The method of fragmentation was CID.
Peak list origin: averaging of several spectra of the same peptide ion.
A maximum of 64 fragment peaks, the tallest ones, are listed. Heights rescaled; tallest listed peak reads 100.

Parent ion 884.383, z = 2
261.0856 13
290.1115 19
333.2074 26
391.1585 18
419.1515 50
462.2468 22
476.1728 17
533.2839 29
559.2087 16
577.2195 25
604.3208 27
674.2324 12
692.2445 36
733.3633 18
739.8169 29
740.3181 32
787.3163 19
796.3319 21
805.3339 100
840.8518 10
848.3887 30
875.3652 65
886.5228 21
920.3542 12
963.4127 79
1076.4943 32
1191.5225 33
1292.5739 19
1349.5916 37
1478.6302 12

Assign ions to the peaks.
- internal-ME, 261.0856
- b3, 290.1115
- y3, 333.2074
- a4, 391.1585
- b4, 419.1515
- y4, 462.2468
- b5, 476.1728
- y5, 533.2839
- b6-H2O, 559.2087
- b6, 577.2195
- y6, 604.3208
- b7-H2O, 674.2324
- b7, 692.2445
- y7, 733.3633
- y14(2+), 739.8169
- y14(2+)+i, 740.3181
- b8-H2O, 787.3163
- y15-H2O(2+), 796.3319
- b8, 805.3339
- y16(2+), 840.8518
- y8, 848.3887
- p-H2O(2+), 875.3652
- b9, 920.3542
- y9, 963.4127
- y10, 1076.4943
- y11, 1191.5225
- y12, 1292.5739
- y13, 1349.5916
- y14, 1478.6302

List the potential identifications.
{"SAMEGTDLDDEAAESVK": "99%"}

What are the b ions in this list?
b3, b4, b5, b6, b7, b8 and b9.

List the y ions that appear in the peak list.
y3, y4, y5, y6, y7, y8, y9, y10, y11, y12, y13, y14 and y16.

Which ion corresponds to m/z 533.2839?
The annotation at m/z 533.2839 is y5, which stands for the last 5 residues (AESVK), charge 1+.

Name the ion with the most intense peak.
For m/z 805.3339, the assignment is b8: the first 8 residues (SAMEGTDL), charge 1+.